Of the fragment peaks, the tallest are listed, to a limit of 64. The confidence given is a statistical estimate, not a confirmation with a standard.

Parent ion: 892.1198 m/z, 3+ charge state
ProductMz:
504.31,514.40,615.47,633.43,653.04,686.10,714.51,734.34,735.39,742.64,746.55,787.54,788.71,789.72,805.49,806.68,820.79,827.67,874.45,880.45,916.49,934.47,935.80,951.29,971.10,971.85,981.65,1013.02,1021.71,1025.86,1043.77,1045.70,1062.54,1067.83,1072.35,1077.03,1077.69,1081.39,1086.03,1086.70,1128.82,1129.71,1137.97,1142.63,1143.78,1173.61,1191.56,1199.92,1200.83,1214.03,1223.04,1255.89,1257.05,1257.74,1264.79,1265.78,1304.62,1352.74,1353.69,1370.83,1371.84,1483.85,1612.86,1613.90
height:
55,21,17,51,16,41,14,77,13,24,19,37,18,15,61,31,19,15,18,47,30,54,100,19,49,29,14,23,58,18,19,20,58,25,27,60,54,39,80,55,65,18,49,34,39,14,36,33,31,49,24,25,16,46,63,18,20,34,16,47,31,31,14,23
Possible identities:
1) MVGIITVDDVVDILEQEATEDIEK, 0.99
Mods: none
Molecular formula: C115H192N26O44S
Calculated mass: 2673.3306 Da
Protein: Magnesium transporter MgtE (SAMN02745229_00395, A0A1M5STJ5)
Organism: Butyrivibrio fibrisolvens
Identified fragments: 504.31 [y4+] | 514.40 [b5+] | 615.47 [b6+] | 633.43 [y5+] | 653.04 [y11++] | 686.10 [b13++] | 714.51 [b7+] | 734.34 [y6+] | 735.39 [y6+ M+1] | 742.64 [b14++] | 805.49 [y7+] | 806.68 [y7+ M+1] | 916.49 [y8-H2O+ or a9+] | 934.47 [y8+] | 935.80 [b17++] | 971.10 [b18++] | 1021.71 [b19++] | 1043.77 [b10+] | 1062.54 [y9+] | 1077.03 [b20-H2O++] | 1081.39 [y19++] | 1086.03 [b20++] | 1137.97 [y20++] | 1142.63 [b11+] | 1143.78 [b21++] | 1173.61 [y10-H2O+] | 1191.56 [y10+] | 1223.04 [y22++] | 1255.89 [b23-H2O++] | 1257.74 [b12+] | 1264.79 [b23++] | 1304.62 [y11+] | 1370.83 [b13+] | 1371.84 [b13+ M+1] | 1483.85 [b14+] | 1612.86 [b15+]

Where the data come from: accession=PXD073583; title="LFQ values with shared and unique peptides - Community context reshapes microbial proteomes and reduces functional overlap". The sample: medium: YCFA medium. The protease here was trypsin. Fragmentation = CID. Expect fragment mass errors of up to 0.5 m/z.